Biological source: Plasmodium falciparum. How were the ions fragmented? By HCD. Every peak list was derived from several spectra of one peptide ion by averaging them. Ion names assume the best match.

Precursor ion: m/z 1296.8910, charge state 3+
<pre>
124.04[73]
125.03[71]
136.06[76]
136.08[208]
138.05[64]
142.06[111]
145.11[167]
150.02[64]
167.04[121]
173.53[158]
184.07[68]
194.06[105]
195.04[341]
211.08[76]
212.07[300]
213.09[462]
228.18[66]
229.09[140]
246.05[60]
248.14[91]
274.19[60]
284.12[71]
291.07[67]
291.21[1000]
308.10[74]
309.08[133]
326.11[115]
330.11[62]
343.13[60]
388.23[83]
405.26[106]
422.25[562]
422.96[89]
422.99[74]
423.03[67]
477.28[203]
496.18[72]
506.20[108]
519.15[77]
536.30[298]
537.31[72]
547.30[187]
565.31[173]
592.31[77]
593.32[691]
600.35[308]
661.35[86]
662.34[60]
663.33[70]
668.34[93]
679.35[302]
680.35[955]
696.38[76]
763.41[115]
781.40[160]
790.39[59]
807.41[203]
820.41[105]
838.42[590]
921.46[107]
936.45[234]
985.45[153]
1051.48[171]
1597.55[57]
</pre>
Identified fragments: y1 +K[iTRAQ4plex] = 291.21 | y2 +M = 422.25 | y3 +N = 536.30 | y4 +G = 593.32 | y5 +S = 680.35 | y6 +T = 781.40 | y7 +G = 838.42 | y8 +M[Oxidation] = 985.45 | b4 = 565.31 | b5 +N = 679.35 | b6 +Q = 807.41 | b7 +E = 936.45 | b8 +D = 1051.48 | y1-NH3 = 274.19 | y5-NH3 = 663.33 | y7-H2O = 820.41 | y8-CH4SO = 921.46 | b4-H2O = 547.30 | b5-H2O = 661.35 | b6-NH3 = 790.39 | a4 = 537.31 | int(NN) = 229.09 | int(NNN) = 343.13 | int(NNNY) = 506.20 | imm. Y = 136.08 | intact tag = 145.11 | b5-H2O M+1 = 662.34
Best match: [iTRAQ4plex]-LYGSNQEDETSTNNNMNNNYVNNEM[Oxidation]GTSGNMK[iTRAQ4plex]
Chance of being right: 0.85
Next best: something else [0.15]
Chemical formula: C149[13C]6H242N46[15N]2O63S3 | Calculated mass: 3887.6512 Da | Share of listed intensity explained: 62%